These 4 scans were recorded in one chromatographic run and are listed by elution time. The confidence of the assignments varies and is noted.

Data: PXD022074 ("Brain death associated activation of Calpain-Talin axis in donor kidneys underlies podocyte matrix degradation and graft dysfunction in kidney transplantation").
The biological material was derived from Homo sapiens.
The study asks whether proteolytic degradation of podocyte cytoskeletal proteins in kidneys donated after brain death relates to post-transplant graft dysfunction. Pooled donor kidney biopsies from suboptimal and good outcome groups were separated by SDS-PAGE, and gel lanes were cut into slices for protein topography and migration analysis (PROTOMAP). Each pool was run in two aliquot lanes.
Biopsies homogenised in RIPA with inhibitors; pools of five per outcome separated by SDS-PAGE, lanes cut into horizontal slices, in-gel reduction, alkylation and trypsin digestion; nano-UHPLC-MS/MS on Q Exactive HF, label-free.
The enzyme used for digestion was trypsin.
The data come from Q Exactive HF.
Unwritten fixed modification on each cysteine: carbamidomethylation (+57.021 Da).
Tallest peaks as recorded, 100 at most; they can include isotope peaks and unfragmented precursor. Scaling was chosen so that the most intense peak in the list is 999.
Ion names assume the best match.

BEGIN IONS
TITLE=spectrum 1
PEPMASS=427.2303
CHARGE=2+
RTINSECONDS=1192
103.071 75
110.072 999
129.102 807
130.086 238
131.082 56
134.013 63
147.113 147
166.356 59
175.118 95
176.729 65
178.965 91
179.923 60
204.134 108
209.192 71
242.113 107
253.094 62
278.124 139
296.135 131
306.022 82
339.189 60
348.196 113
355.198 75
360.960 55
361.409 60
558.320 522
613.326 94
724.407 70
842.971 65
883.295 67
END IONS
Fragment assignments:
y1+ +K: 147.11
y2+ +G: 204.13
y6+: 558.32
y7++ +H: 348.20
b3+ +SAH: 296.14
y1-H2O+: 129.10
y1-NH3+: 130.09
y7-H2O++: 339.19
b3-H2O+: 278.12
a2+: 131.08
PGS internal: 242.11
PGSL internal: 355.20
imm H: 110.07
Putative peptide: SAHPGSLGK
Match confidence: favoured, 80%
Could also be: other - outside chance, 20%

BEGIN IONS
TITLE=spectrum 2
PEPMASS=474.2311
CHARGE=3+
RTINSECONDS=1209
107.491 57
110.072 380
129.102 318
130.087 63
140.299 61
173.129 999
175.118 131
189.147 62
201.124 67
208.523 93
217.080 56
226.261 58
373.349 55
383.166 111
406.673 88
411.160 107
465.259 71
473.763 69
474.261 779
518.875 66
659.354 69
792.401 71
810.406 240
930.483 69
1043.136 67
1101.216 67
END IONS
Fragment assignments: none
Putative peptide: unknown

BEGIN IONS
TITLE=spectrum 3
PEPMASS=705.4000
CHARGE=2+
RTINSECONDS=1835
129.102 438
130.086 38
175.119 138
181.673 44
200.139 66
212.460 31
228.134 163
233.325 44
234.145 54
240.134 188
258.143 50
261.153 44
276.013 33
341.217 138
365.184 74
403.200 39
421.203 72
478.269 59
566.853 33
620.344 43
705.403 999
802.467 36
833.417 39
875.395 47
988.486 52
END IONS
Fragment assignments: none
Putative peptide: none found

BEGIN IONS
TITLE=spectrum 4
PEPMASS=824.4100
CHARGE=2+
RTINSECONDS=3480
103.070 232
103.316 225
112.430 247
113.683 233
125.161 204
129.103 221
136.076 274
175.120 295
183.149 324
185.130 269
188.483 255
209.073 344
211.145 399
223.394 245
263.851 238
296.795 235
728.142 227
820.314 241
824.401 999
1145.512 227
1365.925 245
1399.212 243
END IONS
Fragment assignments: none
Putative peptide: no peptide assigned